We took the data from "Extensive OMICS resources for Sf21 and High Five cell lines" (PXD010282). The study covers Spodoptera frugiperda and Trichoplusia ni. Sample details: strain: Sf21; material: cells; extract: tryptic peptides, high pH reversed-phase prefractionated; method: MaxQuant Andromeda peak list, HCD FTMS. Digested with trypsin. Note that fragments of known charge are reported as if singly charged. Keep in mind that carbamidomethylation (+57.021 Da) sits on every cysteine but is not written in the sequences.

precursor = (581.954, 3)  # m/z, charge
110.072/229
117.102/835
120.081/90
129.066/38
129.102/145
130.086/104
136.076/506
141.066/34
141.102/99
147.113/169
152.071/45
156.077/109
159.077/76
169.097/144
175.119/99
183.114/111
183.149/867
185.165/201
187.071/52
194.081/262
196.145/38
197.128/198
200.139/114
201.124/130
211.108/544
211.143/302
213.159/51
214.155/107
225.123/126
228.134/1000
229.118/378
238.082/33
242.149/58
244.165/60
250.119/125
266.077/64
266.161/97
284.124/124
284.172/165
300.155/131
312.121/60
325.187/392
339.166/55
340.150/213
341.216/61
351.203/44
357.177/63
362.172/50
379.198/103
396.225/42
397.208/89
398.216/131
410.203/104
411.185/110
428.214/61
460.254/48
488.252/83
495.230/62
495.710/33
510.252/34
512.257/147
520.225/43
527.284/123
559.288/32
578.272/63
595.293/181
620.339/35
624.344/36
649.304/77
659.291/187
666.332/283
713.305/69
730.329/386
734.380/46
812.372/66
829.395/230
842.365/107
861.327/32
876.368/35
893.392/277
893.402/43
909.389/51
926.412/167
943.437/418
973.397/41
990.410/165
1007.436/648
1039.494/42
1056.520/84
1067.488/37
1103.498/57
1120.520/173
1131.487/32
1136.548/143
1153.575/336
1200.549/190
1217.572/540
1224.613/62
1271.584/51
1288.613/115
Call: VQLDAPINYAM(+15.99)NNHK - near certain, 99%
Mods: oxidation on M11
Chemical formula: C75H118N22O24S
Intensity explained: 72%
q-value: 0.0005
Organism: Spodoptera frugiperda
Observed mass: 1742.840 Da
Identified fragments:
| m/z | ion |
|---|---|
| 110.07 | imm H |
| 129.10 | y1-H2O |
| 130.09 | y1-NH3 |
| 136.08 | imm Y |
| 141.10 | AP-CO internal |
| 147.11 | y1 |
| 159.08 | DA-CO internal |
| 169.10 | AP internal |
| 183.15 | PI-CO internal |
| 187.07 | DA internal |
| 200.14 | a2 |
| 201.12 | LD-CO internal |
| 211.11 | b2-NH3 |
| 211.14 | PI internal |
| 214.16 | QL-CO internal |
| 228.13 | b2 |
| 229.12 | LD internal |
| 242.15 | QL internal |
| 266.16 | y2-H2O |
| 284.12 | DAP internal |
| 284.17 | y2 |
| 300.16 | LDA internal |
| 325.19 | PIN internal |
| 341.22 | b3 |
| 357.18 | QLD internal |
| 396.23 | APIN internal |
| 397.21 | LDAP internal |
| 398.22 | y3 |
| 428.21 | QLDA internal |
| 488.25 | PINY internal |
| 495.23 | y4-NH3 |
| 495.71 | y8-NH3++ |
| 510.25 | b5-NH3 |
| 512.26 | y4 |
| 527.28 | b5 |
| 559.29 | PINYA internal |
| 595.29 | y5-CH4SO |
| 659.29 | y5 |
| 666.33 | y6-CH4SO |
| 713.31 | y6-NH3 |
| 730.33 | y6 |
| 829.40 | y7-CH4SO |
| 876.37 | y7-NH3 |
| 893.39 | y7 |
| 943.44 | y8-CH4SO |
| 990.41 | y8-NH3 |
| 1007.44 | y8 |
| 1056.52 | y9-CH4SO |
| 1103.50 | y9-NH3 |
| 1120.52 | y9 |
| 1153.58 | y10-CH4SO |
| 1200.55 | y10-NH3 |
| 1217.57 | y10 |
| 1224.61 | y11-CH4SO |
| 1271.58 | y11-NH3 |
| 1288.61 | y11 |